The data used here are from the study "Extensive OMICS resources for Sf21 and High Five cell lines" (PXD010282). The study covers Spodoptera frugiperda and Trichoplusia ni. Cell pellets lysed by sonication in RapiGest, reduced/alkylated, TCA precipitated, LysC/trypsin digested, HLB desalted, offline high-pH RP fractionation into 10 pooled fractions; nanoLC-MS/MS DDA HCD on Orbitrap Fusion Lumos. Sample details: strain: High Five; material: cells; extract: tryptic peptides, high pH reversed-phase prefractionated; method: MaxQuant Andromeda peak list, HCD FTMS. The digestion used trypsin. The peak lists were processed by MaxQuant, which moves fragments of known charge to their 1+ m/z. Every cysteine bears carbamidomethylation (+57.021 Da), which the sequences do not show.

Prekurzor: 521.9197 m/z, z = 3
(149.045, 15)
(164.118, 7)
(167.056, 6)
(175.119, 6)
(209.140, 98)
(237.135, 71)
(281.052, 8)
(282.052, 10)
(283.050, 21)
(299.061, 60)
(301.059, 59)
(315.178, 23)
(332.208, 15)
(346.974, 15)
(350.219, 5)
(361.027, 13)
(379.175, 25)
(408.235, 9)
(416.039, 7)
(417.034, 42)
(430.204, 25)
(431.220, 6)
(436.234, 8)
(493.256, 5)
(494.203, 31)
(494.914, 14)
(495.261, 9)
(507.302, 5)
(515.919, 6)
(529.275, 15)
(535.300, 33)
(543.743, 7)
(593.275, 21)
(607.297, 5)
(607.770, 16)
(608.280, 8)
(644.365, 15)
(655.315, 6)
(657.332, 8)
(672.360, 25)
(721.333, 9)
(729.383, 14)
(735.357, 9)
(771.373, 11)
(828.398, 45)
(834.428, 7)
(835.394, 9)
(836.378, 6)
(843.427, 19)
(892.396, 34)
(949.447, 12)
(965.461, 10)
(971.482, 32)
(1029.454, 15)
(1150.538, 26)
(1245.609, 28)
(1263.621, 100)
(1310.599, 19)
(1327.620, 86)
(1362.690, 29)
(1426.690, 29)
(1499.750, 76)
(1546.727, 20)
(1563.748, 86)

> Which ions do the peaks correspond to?
175.119 = y1; 209.140 = a2; 237.135 = b2; 315.178 = y3-64; 332.208 = b3-18; 350.219 = b3; 379.175 = y3; 430.204 = y4-64; 494.203 = y4; 507.302 = a6; 515.919 = precursor-18(3+); 529.275 = y5-64; 535.300 = b6; 543.743 = y10(2+); 593.275 = y5; 607.770 = y12(2+); 644.365 = a7; 657.332 = y6-64; 672.360 = b7; 721.333 = y6; 729.383 = b8; 771.373 = y7-64; 828.398 = y8-64; 843.427 = b9; 892.396 = y8; 965.461 = y9-64; 971.482 = b10; 1029.454 = y9; 1150.538 = y12-64; 1263.621 = y13-64; 1310.599 = y13-17; 1327.620 = y13; 1362.690 = y14-64; 1426.690 = y14; 1563.748 = precursor

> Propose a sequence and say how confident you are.
HVLGAGHGNQVN(deam)GM(ox)R (prob. 99%)